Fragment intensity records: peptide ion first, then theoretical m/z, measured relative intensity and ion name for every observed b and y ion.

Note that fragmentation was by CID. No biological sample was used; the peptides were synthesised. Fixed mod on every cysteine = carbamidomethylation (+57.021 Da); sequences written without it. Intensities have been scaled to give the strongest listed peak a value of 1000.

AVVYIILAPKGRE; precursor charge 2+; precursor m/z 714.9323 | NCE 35
	270.181; 90 = b3
	329.188; 10 = y6^2
	361.183; 50 = y3
	385.730; 20 = y7^2
	433.245; 150 = b4
	442.272; 40 = y8^2
	489.278; 50 = y4
	498.814; 100 = y9^2
	546.329; 280 = b5
	580.345; 290 = y10^2
	586.331; 1000 = y5
	629.880; 300 = y11^2
	641.406; 200 = b12^2
	657.368; 1000 = y6
	659.413; 350 = b6
	679.414; 70 = y12^2
	770.452; 620 = y7
	772.497; 180 = b7
	843.534; 160 = b8
	883.536; 710 = y8
	996.620; 200 = y9
	1159.683; 120 = y10
	1258.752; 30 = y11

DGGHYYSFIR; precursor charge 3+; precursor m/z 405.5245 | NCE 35
	144.605; 29 = y2^2
	173.056; 59 = b2
	175.119; 235 = y1
	218.139; 206 = y3^2
	261.655; 206 = y4^2
	288.203; 912 = y2
	343.187; 88 = y5^2
	347.135; 647 = b6^2
	390.651; 294 = b7^2
	424.719; 59 = y6^2
	435.271; 824 = y3
	464.185; 88 = b8^2
	493.248; 294 = y7^2
	521.759; 441 = y8^2
	522.303; 1000 = y4
	530.199; 88 = b5
	550.270; 412 = y9^2
	693.263; 88 = b6
	780.295; 59 = b7

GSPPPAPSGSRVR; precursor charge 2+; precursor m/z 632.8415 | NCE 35
	379.717; 20 = y7^2
	463.762; 60 = y9^2
	507.256; 10 = b6
	512.288; 170 = y10^2
	560.815; 1000 = y11^2
	574.342; 10 = y5
	604.309; 60 = b7
	661.374; 10 = y6
	758.427; 90 = y7
	926.517; 80 = y9
	991.496; 10 = b11
	1023.569; 90 = y10
	1090.564; 30 = b12

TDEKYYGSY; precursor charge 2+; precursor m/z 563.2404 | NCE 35
	182.081; 570 = y1
	217.082; 430 = b2
	269.113; 250 = y2
	326.135; 210 = y3
	346.124; 140 = b3
	400.677; 20 = b6^2
	429.187; 20 = b7^2
	455.203; 160 = y7^2
	472.703; 890 = b8^2
	474.219; 130 = b4
	489.198; 230 = y4
	512.717; 60 = y8^2
	637.283; 230 = b5
	652.261; 150 = y5
	780.356; 360 = y6
	800.346; 660 = b6
	857.368; 370 = b7
	909.399; 990 = y7
	944.400; 1000 = b8
	1024.426; 50 = y8

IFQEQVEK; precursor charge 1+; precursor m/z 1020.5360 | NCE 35
	375.224; 210 = y3
	389.218; 270 = b3
	503.282; 560 = y4
	518.261; 450 = b4
	632.325; 980 = y5
	646.320; 640 = b5
	745.388; 1000 = b6
	760.384; 460 = y6
	874.430; 610 = b7
	907.452; 330 = y7

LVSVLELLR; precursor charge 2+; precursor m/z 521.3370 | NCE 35
	175.119; 30 = y1
	213.160; 220 = b2
	288.203; 90 = y2
	300.192; 40 = b3
	371.745; 20 = y6^2
	399.260; 50 = b4
	401.287; 70 = y3
	415.261; 30 = y7^2
	512.344; 460 = b5
	530.330; 190 = y4
	641.387; 30 = b6
	643.414; 280 = y5
	742.482; 80 = y6
	754.471; 60 = b7
	829.514; 1000 = y7
	867.555; 50 = b8
	928.583; 10 = y8

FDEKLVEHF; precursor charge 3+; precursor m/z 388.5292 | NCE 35
	166.086; 50 = y1
	263.103; 110 = b2
	266.132; 30 = y4^2
	303.145; 70 = y2
	317.166; 10 = b5^2
	322.674; 50 = y5^2
	366.700; 20 = b6^2
	432.188; 100 = y3
	451.243; 280 = y7^2
	499.751; 140 = b8^2
	508.756; 1000 = y8^2
	520.240; 20 = b4
	531.256; 90 = y4
	633.324; 20 = b5
	644.340; 40 = y5

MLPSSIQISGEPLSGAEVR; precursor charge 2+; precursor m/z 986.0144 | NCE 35
	403.230; 20 = y3
	531.289; 40 = y5
	618.321; 60 = y6
	629.333; 30 = b6
	757.391; 40 = b7
	828.457; 330 = y8
	863.952; 1000 = y17^2
	870.475; 120 = b8
	920.494; 10 = y18^2
	957.507; 140 = b9
	1014.529; 200 = b10
	1101.553; 290 = y11
	1143.571; 150 = b11
	1214.638; 110 = y12
	1342.696; 130 = y13
	1353.708; 30 = b13
	1440.740; 20 = b14
	1455.780; 30 = y14
	1542.812; 10 = y15
	1568.799; 20 = b16
	1697.841; 10 = b17
	1796.910; 20 = b18

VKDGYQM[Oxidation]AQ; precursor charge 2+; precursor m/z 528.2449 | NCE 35
	200.613; 41 = b4^2
	218.114; 144 = y2
	228.171; 237 = b2
	343.198; 72 = b3
	346.174; 21 = b6^2
	365.149; 278 = y3
	400.219; 41 = b4
	419.692; 10 = b7^2
	455.210; 93 = b8^2
	478.711; 320 = y8^2
	493.208; 351 = y4
	563.282; 309 = b5
	656.271; 93 = y5
	691.341; 454 = b6
	713.292; 103 = y6
	828.319; 876 = y7
	838.376; 381 = b7
	909.413; 1000 = b8
	956.414; 82 = y8